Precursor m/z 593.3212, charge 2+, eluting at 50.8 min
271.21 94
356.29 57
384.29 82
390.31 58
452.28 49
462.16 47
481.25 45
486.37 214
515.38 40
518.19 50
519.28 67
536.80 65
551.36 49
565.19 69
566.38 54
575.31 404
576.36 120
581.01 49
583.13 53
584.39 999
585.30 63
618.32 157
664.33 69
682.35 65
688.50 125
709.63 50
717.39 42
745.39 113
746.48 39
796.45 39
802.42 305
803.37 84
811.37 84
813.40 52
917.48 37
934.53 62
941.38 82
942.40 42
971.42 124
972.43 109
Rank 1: (cam)-VGGLGGLGQTNR
Posterior probability: 85%
Lower-ranked matches: something else, 15%
Mods: carbamidomethylation on the N-terminus | Chemical formula: C48H84N18O17 | Calculated monoisotopic mass: 1184.6262 Da | Backbone bonds with an ion: 8 of 11 | Neutral mass: 1184.628 Da | Order not shown by the fragments: T10-R12
Annotation: b3 = 271.21, a4 = 356.29, b4 = 384.29, y3 = 390.31, y11(2+) = 515.38, y4 = 518.19, y5 = 575.31, y5 iso1 = 576.36, p-H2O(2+) = 584.39, y6 = 688.50, y7 = 745.39, y7 iso1 = 746.48, b9 = 796.45, y8 = 802.42, y8 iso1 = 803.37

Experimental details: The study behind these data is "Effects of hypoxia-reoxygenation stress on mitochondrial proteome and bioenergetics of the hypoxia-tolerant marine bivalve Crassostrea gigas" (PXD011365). The sample was obtained from Magallana gigas. Recorded for this sample: material: gill mitochondria; extract: phosphoprotein-enriched mitochondrial proteins. Protease: trypsin. Acquired with CID fragmentation. Fragments were measured at unit resolution, so match them within 0.5 m/z.